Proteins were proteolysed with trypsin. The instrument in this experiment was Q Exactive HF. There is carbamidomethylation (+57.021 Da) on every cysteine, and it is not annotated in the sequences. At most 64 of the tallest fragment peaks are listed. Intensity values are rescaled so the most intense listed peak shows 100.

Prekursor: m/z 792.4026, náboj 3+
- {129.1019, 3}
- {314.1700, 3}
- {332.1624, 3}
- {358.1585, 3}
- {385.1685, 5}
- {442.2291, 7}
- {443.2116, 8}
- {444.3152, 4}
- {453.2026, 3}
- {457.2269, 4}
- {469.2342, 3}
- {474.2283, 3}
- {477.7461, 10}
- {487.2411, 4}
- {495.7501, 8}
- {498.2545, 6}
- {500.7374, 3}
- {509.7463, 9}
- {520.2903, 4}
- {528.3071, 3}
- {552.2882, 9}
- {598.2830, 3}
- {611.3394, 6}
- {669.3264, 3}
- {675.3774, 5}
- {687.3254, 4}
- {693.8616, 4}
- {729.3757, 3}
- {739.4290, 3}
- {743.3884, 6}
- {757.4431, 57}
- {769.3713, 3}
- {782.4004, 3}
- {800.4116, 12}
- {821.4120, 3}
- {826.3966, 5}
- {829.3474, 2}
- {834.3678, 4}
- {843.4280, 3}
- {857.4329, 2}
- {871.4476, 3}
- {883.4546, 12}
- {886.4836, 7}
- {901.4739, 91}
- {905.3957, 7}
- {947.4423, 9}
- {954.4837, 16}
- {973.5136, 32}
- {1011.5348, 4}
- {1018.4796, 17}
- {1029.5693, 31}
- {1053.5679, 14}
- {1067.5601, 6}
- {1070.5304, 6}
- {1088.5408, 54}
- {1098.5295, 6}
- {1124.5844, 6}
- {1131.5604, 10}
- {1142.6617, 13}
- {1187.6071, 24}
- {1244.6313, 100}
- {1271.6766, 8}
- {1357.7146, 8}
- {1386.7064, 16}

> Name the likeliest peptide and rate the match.
1. KDDKEAIM[Oxidation]AIGVDSEPSEALLK: 0.99

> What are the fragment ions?
m/z 129.1019: y1-H2O
m/z 332.1624: internal AIM[Oxidation]
m/z 385.1685: internal PSEA
m/z 444.3152: y4
m/z 469.2342: b4-H2O
m/z 474.2283: b8(2+)
m/z 498.2545: internal PSEAL
m/z 500.7374: b9-H2O(2+)
m/z 509.7463: b9(2+)
m/z 598.2830: b5-H2O
m/z 611.3394: internal PSEALL
m/z 687.3254: b6
m/z 739.4290: y7-H2O
m/z 757.4431: y7
m/z 782.4004: b7-H2O
m/z 800.4116: b7
m/z 871.4476: y17-H2O(2+)
m/z 886.4836: y8
m/z 947.4423: b8
m/z 954.4837: b9-CH4SO
m/z 973.5136: y9
m/z 1018.4796: b9
m/z 1067.5601: b10-CH4SO
m/z 1070.5304: y10-H2O
m/z 1088.5408: y10
m/z 1124.5844: b11-CH4SO
m/z 1131.5604: b10
m/z 1187.6071: y11
m/z 1244.6313: y12
m/z 1357.7146: y13
Another precursor seems to contribute: VVDELKPEFNLGPK/2 at m/z 792.93, with b3 314.1700, b4 443.2116, y5 528.3071, y6 675.3774, y8 901.4739, y9 1029.5693